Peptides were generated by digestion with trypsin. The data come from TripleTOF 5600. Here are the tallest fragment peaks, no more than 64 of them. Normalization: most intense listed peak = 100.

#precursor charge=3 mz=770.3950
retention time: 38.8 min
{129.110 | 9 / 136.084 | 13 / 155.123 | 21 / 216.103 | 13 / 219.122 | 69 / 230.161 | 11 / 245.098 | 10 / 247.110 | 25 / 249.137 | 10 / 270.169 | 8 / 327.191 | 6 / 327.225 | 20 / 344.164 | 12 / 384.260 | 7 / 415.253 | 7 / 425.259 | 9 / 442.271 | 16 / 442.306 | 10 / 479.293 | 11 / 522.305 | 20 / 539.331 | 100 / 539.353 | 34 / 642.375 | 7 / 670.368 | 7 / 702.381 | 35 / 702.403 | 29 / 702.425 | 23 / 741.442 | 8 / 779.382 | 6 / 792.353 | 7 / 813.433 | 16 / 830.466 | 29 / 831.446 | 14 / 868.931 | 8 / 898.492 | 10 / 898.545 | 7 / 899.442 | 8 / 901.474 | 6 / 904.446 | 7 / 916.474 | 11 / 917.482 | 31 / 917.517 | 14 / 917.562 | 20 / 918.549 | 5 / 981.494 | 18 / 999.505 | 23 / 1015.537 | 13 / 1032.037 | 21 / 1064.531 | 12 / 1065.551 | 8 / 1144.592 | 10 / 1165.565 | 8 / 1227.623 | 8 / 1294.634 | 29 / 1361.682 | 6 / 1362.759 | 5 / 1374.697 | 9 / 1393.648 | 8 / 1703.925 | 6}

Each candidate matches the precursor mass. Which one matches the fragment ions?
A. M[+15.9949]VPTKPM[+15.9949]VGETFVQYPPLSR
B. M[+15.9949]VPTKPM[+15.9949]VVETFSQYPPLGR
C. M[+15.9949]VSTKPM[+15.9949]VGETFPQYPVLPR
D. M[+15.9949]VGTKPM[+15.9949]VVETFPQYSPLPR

Which one? B, M[+15.9949]VPTKPM[+15.9949]VVETFSQYPPLGR.

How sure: confident
Labelled peaks:
  539.331 y5
  219.122 a2
  917.482 y8
  702.403 y6
  830.466 y7
  1294.634 y11
  247.110 b2
  1032.037 y18 2+
  522.305 y5-NH3
  442.271 y4
  813.433 y7-NH3
  1015.537 b9
  344.164 b3
  1064.531 y9
  916.474 b8
  245.098 int(PM[+15.9949])
  1144.592 b10
  1374.697 b12-H2O
  425.259 y4-NH3
  1227.623 b11-H2O
  899.442 b8-NH3
  1165.565 y10
  270.169 y5 2+
  868.931 y15 2+
  1065.551 y9 M+1
  670.368 b6